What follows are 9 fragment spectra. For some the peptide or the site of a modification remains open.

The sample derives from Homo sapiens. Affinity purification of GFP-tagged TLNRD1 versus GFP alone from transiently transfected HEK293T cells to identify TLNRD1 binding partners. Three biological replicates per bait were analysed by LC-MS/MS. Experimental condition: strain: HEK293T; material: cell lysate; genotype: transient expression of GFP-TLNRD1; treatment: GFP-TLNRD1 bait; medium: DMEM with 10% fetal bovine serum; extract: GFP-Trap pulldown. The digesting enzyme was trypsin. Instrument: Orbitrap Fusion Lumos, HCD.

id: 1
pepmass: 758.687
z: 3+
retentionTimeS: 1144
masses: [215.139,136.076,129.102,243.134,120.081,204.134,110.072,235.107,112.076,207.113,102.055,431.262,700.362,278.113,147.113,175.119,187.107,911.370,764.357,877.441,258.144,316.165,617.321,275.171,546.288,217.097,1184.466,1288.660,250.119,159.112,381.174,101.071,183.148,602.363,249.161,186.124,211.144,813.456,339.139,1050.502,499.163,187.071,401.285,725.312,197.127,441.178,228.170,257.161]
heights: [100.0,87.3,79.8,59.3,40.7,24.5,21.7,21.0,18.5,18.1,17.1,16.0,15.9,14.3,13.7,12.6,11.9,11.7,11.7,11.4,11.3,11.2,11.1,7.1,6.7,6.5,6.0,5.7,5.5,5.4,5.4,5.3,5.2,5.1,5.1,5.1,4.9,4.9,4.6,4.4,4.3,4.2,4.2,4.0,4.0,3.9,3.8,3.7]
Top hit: LEYNYNSHNVYIM[Oxidation]ADK[Formyl]QK (0.40) / anything else (0.60)
Measured neutral mass: 2273.039 Da
What each peak is: 215.139: a2, 136.076: imm Y, 129.102: y1-18, 243.134: b2, 110.072: imm H, 102.055: imm E, 431.262: y3, 700.362: y6-64, 278.113: int(YN), 147.113: y1, 764.357: y6, 877.441: y7, 258.144: y2-17, 617.321: y5, 275.171: y2, 546.288: y4, 250.119: int(YN-28), 101.071: imm Q, 339.139: int(NSH), 187.071: int(AD), 441.178: int(YNY), 257.161: y2-18

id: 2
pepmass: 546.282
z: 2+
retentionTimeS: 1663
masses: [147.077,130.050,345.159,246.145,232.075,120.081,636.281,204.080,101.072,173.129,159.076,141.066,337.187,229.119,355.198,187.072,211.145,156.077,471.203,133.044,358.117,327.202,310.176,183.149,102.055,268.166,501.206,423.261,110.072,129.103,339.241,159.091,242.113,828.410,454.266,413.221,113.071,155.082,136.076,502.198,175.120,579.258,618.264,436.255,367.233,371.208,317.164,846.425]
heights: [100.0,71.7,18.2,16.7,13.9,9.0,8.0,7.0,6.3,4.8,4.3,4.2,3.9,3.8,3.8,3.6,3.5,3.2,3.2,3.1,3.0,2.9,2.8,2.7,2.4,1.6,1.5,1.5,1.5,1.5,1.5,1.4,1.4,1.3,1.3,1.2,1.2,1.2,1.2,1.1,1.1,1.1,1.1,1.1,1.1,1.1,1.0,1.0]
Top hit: C[Carbamidomethyl]ALFSGPLVQ (0.99)
Modified residues: carbamidomethylation on C1; Backbone bonds with an ion: 6 of 9; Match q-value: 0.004; Measured neutral mass: 1090.549 Da; Cleavage: one end was not made by the enzyme
What each peak is: 147.077: y1, 130.050: y1-17, 345.159: b3, 246.145: y2, 232.075: b2, 120.081: imm F, 636.281: b6, 204.080: a2, 101.072: imm Q, 229.119: y2-17, 355.198: int(SGPL), 211.145: int(PL), 133.044: a1, 183.149: int(PL-28), 268.166: int(GPL), 242.113: int(SGP), 828.410: b8-18, 155.082: int(GP), 579.258: b5, 367.233: int(GPLV), 317.164: a3, 846.425: b8

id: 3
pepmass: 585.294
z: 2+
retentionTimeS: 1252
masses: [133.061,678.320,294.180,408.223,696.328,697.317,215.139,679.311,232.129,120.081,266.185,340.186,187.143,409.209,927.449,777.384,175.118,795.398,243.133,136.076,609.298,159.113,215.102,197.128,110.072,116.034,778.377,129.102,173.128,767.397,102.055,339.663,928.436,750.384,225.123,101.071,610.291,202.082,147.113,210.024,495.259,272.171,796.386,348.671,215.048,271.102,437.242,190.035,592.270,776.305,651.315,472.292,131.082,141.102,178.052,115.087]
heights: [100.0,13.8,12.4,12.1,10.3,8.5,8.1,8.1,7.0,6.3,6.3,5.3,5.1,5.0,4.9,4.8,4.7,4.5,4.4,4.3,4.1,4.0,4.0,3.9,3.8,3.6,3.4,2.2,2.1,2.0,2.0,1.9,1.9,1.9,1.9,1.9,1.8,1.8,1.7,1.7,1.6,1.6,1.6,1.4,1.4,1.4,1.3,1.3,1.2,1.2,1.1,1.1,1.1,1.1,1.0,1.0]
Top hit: [Formyl]-TLPPVNSNSVN (0.80) / T[Formyl]LPPVNSNSVN (0.05)
The doubt is over which residue is modified.
Measured neutral mass: 1168.573 Da
What each peak is, assuming the first: 133.061: y1, 294.180: int(PPV), 408.223: int(PPVN), 215.139: a2, 232.129: y2, 340.186: b3, 927.449: y9, 243.133: b2, 609.298: int(PPVNSN), 215.102: y2-17, 197.128: int(PV), 116.034: y1-17, 102.055: a1, 225.123: b2-18, 202.082: int(NS), 495.259: int(PPVNS), 437.242: b4

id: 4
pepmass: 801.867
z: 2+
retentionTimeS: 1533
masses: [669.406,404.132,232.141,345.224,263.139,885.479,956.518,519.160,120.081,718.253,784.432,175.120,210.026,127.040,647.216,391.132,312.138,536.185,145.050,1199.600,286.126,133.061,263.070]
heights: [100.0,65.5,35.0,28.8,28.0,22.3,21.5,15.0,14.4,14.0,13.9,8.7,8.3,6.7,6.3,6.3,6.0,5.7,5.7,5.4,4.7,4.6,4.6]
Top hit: C[Pyro-carbamidomethyl]LM[Oxidation]DQATDPNILGR (0.75) / anything else (0.25)
Measured neutral mass: 1601.719 Da
What each peak is: 669.406: y6, 404.132: b3, 232.141: y2, 345.224: y3, 885.479: y8, 956.518: y9, 519.160: b4, 718.253: b6, 784.432: y7, 175.120: y1, 647.216: b5, 391.132: int(M[Oxidation]DQ), 1199.600: y11, 263.070: int(M[Oxidation]D)

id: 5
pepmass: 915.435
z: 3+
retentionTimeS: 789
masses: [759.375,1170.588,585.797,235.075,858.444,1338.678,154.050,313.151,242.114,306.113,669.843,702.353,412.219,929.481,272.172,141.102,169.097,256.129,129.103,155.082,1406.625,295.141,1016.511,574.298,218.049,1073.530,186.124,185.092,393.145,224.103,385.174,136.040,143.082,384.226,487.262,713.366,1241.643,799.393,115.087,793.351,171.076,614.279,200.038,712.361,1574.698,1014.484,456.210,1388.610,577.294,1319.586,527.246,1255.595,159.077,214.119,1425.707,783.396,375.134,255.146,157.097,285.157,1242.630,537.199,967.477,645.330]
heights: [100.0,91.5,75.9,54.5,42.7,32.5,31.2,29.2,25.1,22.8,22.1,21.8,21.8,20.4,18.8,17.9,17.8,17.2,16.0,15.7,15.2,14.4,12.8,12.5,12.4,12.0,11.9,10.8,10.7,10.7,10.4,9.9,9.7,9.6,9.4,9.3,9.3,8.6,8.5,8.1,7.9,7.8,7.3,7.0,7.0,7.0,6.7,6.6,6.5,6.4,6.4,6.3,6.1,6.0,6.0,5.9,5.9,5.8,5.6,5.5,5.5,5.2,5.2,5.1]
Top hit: unassigned
Measured neutral mass: 2743.283 Da

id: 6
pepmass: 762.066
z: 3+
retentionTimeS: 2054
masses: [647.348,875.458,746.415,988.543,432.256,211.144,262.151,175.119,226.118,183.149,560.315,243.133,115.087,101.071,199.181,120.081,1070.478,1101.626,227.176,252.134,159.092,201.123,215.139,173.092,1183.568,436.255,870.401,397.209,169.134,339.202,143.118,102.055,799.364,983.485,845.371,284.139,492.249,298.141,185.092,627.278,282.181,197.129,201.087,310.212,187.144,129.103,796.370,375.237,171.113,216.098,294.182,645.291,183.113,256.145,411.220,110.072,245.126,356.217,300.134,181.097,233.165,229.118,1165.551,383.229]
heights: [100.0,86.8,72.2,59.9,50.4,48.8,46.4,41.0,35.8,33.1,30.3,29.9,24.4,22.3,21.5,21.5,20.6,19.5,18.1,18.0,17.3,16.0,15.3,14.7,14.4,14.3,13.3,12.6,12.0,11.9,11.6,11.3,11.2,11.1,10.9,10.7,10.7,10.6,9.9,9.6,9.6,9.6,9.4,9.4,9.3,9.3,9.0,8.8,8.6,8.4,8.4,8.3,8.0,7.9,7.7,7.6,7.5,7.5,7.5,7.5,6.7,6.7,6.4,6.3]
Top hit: ATPLADM[Oxidation]T[Formyl]PQLLLEVSQGLSR (0.65) / anything else (0.35)
Measured neutral mass: 2283.176 Da
What each peak is: 647.348: y6, 875.458: y8, 746.415: y7, 988.543: y9, 432.256: y4, 211.144: int(PL), 262.151: y2, 175.119: y1, 226.118: int(PQ), 183.149: int(PL-28), 560.315: y5, 243.133: int(LE), 101.071: imm Q, 199.181: int(LL-28), 1070.478: b10, 1101.626: y10, 227.176: int(LL), 252.134: b3-18, 201.123: int(LS), 215.139: int(LE-28), 173.092: b2, 1183.568: b11, 436.255: b5-18, 397.209: int(PLAD), 339.202: int(PQL), 143.118: int(GL-28), 102.055: imm E, 845.371: b8, 282.181: int(PLA), 375.237: y3, 171.113: int(GL), 216.098: int(SQ), 183.113: int(LS-18), 245.126: y2-17, 356.217: int(LLE), 229.118: int(EV), 1165.551: b11-18, 383.229: b4

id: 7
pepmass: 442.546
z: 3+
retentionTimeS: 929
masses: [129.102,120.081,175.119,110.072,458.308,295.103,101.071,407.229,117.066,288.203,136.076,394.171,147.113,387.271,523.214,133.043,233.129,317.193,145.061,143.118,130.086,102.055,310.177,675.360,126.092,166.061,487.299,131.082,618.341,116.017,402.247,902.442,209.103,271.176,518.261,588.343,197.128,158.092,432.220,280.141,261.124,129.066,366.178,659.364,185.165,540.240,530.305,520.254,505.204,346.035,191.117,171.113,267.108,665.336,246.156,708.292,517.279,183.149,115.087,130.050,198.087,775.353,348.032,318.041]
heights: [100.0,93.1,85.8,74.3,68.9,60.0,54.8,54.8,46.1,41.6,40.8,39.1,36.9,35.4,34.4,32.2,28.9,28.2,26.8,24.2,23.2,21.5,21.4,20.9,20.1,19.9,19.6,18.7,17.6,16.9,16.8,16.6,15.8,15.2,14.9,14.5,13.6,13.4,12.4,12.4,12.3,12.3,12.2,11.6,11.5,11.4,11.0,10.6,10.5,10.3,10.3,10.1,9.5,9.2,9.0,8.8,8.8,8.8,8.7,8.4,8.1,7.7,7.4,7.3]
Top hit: [Formyl]-HEVEQGC[Carbamidomethyl]AVLR (0.85) / anything else (0.15)
Modified residues: formylation on the N-terminus and carbamidomethylation on C7; Backbone bonds with an ion: 10 of 10; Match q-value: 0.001; Measured neutral mass: 1324.616 Da
What each peak is: 175.119: y1, 110.072: imm H, 458.308: y4, 295.103: b2, 101.071: imm Q, 288.203: y2, 394.171: b3, 387.271: y3, 523.214: b4, 133.043: imm C(cam), 102.055: imm E, 675.360: y6, 166.061: b1, 618.341: y5, 271.176: y2-17, 158.092: y1-17, 366.178: a3, 505.204: b4-18, 267.108: a2, 708.292: b6

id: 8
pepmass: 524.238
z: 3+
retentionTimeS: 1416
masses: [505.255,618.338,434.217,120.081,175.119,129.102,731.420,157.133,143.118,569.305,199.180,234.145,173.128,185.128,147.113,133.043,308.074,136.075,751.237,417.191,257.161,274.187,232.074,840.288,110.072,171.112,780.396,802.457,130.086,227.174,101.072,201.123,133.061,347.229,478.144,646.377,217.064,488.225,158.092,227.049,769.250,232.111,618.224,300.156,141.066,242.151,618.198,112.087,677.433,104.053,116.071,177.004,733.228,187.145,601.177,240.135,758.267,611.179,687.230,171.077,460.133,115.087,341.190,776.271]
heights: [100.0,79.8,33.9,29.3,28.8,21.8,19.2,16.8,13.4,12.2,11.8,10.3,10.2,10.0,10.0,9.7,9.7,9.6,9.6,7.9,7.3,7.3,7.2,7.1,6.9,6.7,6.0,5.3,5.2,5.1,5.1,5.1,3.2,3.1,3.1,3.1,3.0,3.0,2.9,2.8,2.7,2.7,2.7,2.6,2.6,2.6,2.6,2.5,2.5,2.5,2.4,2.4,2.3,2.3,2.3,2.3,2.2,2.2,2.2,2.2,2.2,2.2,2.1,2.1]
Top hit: C[Carbamidomethyl]M[Oxidation]STS[Formyl]ASALLAC[Carbamidomethyl]VR (0.60) / C[Carbamidomethyl]M[Oxidation]S[Formyl]TSASALLAC[Carbamidomethyl]VR (0.10) / C[Carbamidomethyl]M[Oxidation]STSAS[Formyl]ALLAC[Carbamidomethyl]VR (0.10) / C[Carbamidomethyl]M[Oxidation]ST[Formyl]SASALLAC[Carbamidomethyl]VR (0.10) / anything else (0.10)
The doubt is over which residue is modified.
Measured neutral mass: 1569.692 Da
What each peak is, assuming the first: 505.255: y4, 618.338: y5, 434.217: y3, 175.119: y1, 731.420: y6, 157.133: int(AL-28), 199.180: int(LL-28), 185.128: int(AL), 133.043: a1, 308.074: b2, 751.237: b7-18, 417.191: y3-17, 257.161: y2-17, 274.187: y2, 232.074: int(AC[Carbamidomethyl]), 840.288: b8, 802.457: y7, 227.174: int(LL), 478.144: b4-18, 488.225: y4-17, 158.092: y1-17, 769.250: b7, 112.087: imm R-17, 104.053: imm M, 611.179: b5

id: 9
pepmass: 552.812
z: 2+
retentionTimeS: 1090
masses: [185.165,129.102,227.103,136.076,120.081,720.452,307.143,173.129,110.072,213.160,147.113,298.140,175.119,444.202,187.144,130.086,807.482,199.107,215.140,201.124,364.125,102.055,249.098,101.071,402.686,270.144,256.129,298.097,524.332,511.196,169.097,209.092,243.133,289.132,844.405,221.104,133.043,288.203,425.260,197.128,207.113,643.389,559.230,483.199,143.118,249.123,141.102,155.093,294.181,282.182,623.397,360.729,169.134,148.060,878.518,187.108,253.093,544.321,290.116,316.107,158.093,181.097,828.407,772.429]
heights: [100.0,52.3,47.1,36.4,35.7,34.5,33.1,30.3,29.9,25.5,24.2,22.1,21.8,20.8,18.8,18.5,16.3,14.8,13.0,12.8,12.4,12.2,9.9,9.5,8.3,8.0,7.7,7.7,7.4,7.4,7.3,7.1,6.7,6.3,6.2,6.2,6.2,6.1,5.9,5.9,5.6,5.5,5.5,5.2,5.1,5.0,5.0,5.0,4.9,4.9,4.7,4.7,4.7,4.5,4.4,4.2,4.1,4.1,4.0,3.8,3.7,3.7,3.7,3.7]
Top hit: [Formyl]-TPASPVVHIR (0.55) / T[Formyl]PASPVVHIR (0.25) / anything else (0.20)
The doubt is over which residue is modified.
Measured neutral mass: 1103.609 Da
What each peak is, assuming the first: 227.103: b2, 720.452: y6, 110.072: imm H, 298.140: b3, 175.119: y1, 807.482: y7, 199.107: a2, 102.055: a1, 270.144: a3, 256.129: int(PAS), 524.332: y4, 209.092: b2-18, 288.203: y2, 425.260: y3, 623.397: y5, 360.729: y6^2+, 878.518: y8, 158.093: y1-17